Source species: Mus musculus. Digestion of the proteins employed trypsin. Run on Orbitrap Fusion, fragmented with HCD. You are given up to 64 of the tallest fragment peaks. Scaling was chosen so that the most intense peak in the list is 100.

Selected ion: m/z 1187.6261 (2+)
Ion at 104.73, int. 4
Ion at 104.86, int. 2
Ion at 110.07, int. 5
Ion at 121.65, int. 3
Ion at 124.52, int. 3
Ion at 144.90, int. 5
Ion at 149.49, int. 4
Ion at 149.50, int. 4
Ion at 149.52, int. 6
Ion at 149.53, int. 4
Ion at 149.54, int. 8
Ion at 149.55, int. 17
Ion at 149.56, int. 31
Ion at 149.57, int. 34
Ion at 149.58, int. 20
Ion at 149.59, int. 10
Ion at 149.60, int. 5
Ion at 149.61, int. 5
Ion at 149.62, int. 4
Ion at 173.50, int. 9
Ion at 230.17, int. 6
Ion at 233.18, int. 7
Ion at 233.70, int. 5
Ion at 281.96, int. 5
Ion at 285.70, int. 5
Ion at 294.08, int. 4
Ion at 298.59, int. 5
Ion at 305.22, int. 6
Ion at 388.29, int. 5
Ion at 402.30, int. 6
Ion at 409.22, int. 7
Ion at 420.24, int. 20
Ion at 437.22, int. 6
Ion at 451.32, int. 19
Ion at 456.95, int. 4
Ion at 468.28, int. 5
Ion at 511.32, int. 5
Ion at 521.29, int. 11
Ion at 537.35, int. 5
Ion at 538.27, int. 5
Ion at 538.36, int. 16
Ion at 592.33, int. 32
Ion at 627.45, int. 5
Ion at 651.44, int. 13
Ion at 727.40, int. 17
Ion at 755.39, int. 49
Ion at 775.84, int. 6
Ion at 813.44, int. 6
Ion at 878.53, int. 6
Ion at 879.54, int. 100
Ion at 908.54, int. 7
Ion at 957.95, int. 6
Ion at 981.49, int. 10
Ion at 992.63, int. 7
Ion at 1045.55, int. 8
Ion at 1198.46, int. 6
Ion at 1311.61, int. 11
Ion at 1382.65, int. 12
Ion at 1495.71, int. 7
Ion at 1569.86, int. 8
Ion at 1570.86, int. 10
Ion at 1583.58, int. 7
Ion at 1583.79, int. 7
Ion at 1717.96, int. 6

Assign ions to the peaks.
879.54 y5; 755.39 b4; 592.33 b3; 420.24 b1; 451.32 y1; 727.40 a4; 538.36 y2; 651.44 y3; 1382.65 b10; 1311.61 b9; 521.29 b2; 981.49 b6; 992.63 y6; 305.22 intact tag

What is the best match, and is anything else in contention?
[TMTpro]-DTAYPETNDAIPMISK[TMTpro] (secure, 99%)

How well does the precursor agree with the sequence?
Theoretical m/z = 1187.6264, thus error = -0.3 ppm.

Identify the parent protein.
Structural maintenance of chromosomes protein 3 (Smc3, Q9CW03), residues 597 to 612.